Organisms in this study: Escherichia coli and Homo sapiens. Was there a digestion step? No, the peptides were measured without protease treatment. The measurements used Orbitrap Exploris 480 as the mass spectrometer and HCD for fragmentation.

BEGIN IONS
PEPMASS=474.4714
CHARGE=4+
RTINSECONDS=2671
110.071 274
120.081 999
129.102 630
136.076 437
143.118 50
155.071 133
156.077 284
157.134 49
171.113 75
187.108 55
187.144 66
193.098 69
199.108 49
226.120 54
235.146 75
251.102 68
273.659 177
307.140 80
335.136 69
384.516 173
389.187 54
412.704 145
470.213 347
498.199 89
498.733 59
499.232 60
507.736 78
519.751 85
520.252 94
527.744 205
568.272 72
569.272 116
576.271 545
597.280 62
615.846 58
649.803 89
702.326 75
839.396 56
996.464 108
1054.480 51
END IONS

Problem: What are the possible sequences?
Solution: GGGYYVFPGASHNRFEH
Estimated confidence: very high, 99%
Could also be: none in contention

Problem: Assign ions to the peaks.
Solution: 110.071 is imm H, 120.081 is imm F, 136.076 is imm Y, 156.077 is y1, 226.120 is internal PGA, 307.140 is a4, 335.136 is b4, 384.516 is y10 3+, 470.213 is parent-NH3 4+, 498.199 is b5, 499.232 is y8 2+, 527.744 is y9 2+, 576.271 is y10 2+, 597.280 is b12 2+, 649.803 is y11 2+, 702.326 is y5, 839.396 is y6, 1054.480 is y9